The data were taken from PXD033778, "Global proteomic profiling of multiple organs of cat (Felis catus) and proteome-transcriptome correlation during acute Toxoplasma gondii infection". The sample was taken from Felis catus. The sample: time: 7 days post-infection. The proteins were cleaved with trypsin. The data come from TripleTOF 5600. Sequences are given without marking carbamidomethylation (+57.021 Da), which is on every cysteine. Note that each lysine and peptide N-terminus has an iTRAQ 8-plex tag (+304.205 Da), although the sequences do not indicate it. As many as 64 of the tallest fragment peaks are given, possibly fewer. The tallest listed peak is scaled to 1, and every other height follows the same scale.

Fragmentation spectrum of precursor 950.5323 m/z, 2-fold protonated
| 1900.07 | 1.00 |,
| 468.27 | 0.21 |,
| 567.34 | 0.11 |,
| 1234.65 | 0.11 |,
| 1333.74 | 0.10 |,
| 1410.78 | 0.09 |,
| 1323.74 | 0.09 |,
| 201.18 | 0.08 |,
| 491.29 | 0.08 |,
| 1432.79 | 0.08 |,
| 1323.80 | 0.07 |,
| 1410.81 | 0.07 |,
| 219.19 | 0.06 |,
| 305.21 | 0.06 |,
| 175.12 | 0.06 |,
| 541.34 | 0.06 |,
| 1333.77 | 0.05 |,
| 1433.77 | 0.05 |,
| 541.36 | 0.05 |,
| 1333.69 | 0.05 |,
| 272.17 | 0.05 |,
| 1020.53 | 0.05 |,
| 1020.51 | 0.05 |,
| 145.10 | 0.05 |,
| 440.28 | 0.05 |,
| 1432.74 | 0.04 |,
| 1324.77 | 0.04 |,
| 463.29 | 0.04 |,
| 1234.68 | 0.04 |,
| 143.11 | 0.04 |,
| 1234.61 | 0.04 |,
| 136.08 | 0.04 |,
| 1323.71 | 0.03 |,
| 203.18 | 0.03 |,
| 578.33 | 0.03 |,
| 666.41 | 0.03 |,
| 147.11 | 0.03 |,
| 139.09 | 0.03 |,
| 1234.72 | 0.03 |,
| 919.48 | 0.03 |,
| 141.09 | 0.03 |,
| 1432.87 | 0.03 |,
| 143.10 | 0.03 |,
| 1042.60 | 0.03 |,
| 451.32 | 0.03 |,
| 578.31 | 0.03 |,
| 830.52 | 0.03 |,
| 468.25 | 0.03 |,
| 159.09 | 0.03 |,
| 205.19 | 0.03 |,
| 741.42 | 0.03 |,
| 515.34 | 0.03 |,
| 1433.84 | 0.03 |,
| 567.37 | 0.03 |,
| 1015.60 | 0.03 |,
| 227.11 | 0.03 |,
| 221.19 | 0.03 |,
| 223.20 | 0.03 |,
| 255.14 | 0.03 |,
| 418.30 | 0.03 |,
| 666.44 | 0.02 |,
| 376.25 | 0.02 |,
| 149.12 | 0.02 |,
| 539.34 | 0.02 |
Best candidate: YVVTITWGGYAIPR
Estimated probability: 0.99
Modifications: only the fixed ones | Calculated mass: 1899.0561 Da | Precursor error: -3.2 ppm | Bonds covered: 7 of 13 | Protein: Calponin-homology (CH) domain-containing protein (FLNC, A0ABI7X0H7) | Residues: 567-580 | Organism: Felis catus | Stretches of unproven order: T4-I5, W7-I12
Peak labels:
| 1900.07 | 1.00 | "precursor+",
| 468.27 | 0.21 | "b1+",
| 567.34 | 0.11 | "b2+",
| 1234.65 | 0.11 | "y11+",
| 1333.74 | 0.10 | "y12+",
| 1410.78 | 0.09 | "unassigned",
| 1323.74 | 0.09 | "unassigned",
| 201.18 | 0.08 | "unassigned",
| 491.29 | 0.08 | "unassigned",
| 1432.79 | 0.08 | "y13+",
| 1323.80 | 0.07 | "unassigned",
| 1410.81 | 0.07 | "unassigned",
| 219.19 | 0.06 | "unassigned",
| 305.21 | 0.06 | "whole tag",
| 175.12 | 0.06 | "y1+",
| 541.34 | 0.06 | "unassigned",
| 1333.77 | 0.05 | "unassigned",
| 1433.77 | 0.05 | "unassigned",
| 541.36 | 0.05 | "unassigned",
| 1333.69 | 0.05 | "unassigned",
| 272.17 | 0.05 | "y2+",
| 1020.53 | 0.05 | "y9+",
| 1020.51 | 0.05 | "unassigned",
| 145.10 | 0.05 | "unassigned",
| 440.28 | 0.05 | "a1+",
| 1432.74 | 0.04 | "unassigned",
| 1324.77 | 0.04 | "unassigned",
| 463.29 | 0.04 | "unassigned",
| 1234.68 | 0.04 | "unassigned",
| 143.11 | 0.04 | "unassigned",
| 1234.61 | 0.04 | "unassigned",
| 136.08 | 0.04 | "Y immonium",
| 1323.71 | 0.03 | "unassigned",
| 203.18 | 0.03 | "unassigned",
| 578.33 | 0.03 | "unassigned",
| 666.41 | 0.03 | "b3+",
| 147.11 | 0.03 | "unassigned",
| 139.09 | 0.03 | "unassigned",
| 1234.72 | 0.03 | "unassigned",
| 919.48 | 0.03 | "y8+",
| 141.09 | 0.03 | "unassigned",
| 1432.87 | 0.03 | "unassigned",
| 143.10 | 0.03 | "unassigned",
| 1042.60 | 0.03 | "unassigned",
| 451.32 | 0.03 | "unassigned",
| 578.31 | 0.03 | "unassigned",
| 830.52 | 0.03 | "unassigned",
| 468.25 | 0.03 | "unassigned",
| 159.09 | 0.03 | "W immonium",
| 205.19 | 0.03 | "unassigned",
| 741.42 | 0.03 | "unassigned",
| 515.34 | 0.03 | "unassigned",
| 1433.84 | 0.03 | "unassigned",
| 567.37 | 0.03 | "unassigned",
| 1015.60 | 0.03 | "unassigned",
| 227.11 | 0.03 | "unassigned",
| 221.19 | 0.03 | "unassigned",
| 223.20 | 0.03 | "unassigned",
| 255.14 | 0.03 | "y2-NH3+",
| 418.30 | 0.03 | "unassigned",
| 666.44 | 0.02 | "unassigned",
| 376.25 | 0.02 | "unassigned",
| 149.12 | 0.02 | "unassigned",
| 539.34 | 0.02 | "a2+"